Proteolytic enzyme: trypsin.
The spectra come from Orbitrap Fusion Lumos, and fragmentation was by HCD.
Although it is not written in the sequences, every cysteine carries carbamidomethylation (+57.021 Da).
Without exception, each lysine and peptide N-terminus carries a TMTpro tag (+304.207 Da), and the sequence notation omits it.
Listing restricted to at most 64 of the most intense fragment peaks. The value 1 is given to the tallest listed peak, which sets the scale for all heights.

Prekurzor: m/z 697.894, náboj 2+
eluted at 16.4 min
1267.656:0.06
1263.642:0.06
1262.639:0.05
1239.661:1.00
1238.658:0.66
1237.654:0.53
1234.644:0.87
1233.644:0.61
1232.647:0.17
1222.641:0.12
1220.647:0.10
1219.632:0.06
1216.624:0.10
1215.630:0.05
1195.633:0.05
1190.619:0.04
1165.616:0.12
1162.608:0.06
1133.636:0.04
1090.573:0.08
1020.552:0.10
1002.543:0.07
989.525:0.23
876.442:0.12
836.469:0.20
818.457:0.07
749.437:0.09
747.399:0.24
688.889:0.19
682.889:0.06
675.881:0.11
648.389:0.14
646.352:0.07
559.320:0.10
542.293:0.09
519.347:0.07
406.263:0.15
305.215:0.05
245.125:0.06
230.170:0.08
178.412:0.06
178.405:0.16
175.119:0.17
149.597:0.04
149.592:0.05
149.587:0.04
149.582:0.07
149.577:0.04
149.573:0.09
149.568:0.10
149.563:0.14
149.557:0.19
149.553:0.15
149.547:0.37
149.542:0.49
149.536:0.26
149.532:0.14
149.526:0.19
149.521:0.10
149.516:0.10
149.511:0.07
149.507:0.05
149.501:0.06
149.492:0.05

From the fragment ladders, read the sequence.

The precursor ion (m/z 697.894, charge 2+) has a neutral mass of 1393.773 Da.

y ladder from the C-terminus, baseline water + proton = 19.018:
y1 175.119: +156.101 = R
y 559.320: +384.201 = an unassigned stretch
y 646.352: +87.032 = S
y 747.399: +101.047 = T
y 876.442: +129.043 = E
y 989.525: +113.083 = L/I
Difference between MH+ and the last y ion: 405.26 = T with the terminal +304.21

Reading from the N-terminal end, the b series starts at a proton (1.007):
b1 406.263: +405.256 = T with the terminal +304.21
b2 519.347: +113.084 = L/I
b3 648.389: +129.042 = E
b4 749.437: +101.048 = T
b5 836.469: +87.032 = S
b7 1020.552: +184.083 = a gap that may be P + S (this step gives no order)
b8 1133.636: +113.084 = L/I
Taking water and the last b ion from MH+ leaves 243.13 = a gap that may be R + S (this step gives no order)

Across the two ladders, b 1133.636 to the complement of y 175.119: 87.03 = S

These steps get as far as TLETS[184.083 Da]LSR, leaving the gaps open. L = Leu or Ile.

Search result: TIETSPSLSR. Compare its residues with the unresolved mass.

PS accounts for the 184.083 gap (calc. 184.085).
Calculated mass 1393.774 Da; observed 1393.773 Da.

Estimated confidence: 99%
Peak identities:
| m/z | ion |
|---|---|
| 747.399 | y7 |
| 989.525 | y9 |
| 836.469 | b5 |
| 688.889 | precursor-H2O^2 |
| 175.119 | y1 |
| 406.263 | b1 |
| 648.389 | b3 |
| 876.442 | y8 |
| 1020.552 | b7 |
| 559.320 | y5 |
| 542.293 | y5-NH3 |
| 749.437 | b4 |
| 818.457 | b5-H2O |
| 1002.543 | b7-H2O |
| 646.352 | y6 |
| 519.347 | b2 |
| 245.125 | y2-NH3 |
| 305.215 | whole tag |
| 1133.636 | b8 |